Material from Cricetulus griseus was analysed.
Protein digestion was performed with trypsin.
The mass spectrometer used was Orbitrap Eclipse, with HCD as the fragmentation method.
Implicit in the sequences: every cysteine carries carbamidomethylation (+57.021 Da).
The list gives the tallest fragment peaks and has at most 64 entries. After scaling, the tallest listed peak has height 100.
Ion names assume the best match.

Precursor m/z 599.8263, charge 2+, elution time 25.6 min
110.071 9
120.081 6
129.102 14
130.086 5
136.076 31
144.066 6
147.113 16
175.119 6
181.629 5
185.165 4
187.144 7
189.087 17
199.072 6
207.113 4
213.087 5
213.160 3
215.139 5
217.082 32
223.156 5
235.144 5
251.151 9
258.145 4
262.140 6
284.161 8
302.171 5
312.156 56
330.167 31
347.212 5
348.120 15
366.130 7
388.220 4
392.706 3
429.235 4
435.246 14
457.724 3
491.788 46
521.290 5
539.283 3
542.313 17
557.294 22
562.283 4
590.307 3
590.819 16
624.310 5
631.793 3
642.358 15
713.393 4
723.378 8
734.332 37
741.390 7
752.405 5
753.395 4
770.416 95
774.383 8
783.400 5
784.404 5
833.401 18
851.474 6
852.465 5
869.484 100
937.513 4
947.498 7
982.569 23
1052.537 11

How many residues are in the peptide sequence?
It contains 11 residues.

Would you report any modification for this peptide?
No, there is none to report.

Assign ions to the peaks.
y1+ +K = 147.113, y2+ +D = 262.140, y5+ +PPT = 557.294, y6+ +R = 713.393, y7+ +G = 770.416, y8+ +V = 869.484, y8++ = 435.246, y9+ +I = 982.569, y9++ = 491.788, y10++ +T = 542.313, b2+ +DT = 217.082, b3+ +I = 330.167, b4+ +V = 429.235, b6+ +GR = 642.358, b9+ +PPT = 937.513, b10+ +D = 1052.537, y1-H2O+ = 129.102, y1-NH3+ = 130.086, y5-H2O+ = 539.283, y7-H2O+ = 752.405, y7-NH3+ = 753.395, y8-H2O+ = 851.474, y8-NH3+ = 852.465, b2-H2O+ = 199.072, b3-H2O+ = 312.156, a2+ = 189.087, a3+ = 302.171, p-H2O++ = 590.819, int IV-CO = 185.165, int TI-CO = 187.144, int IV = 213.160, int TI = 215.139

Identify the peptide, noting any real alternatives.
DTIVGRPPTDK (99%)

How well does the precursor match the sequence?
Since the calculated m/z is 599.8250, the error works out to +2.2 ppm.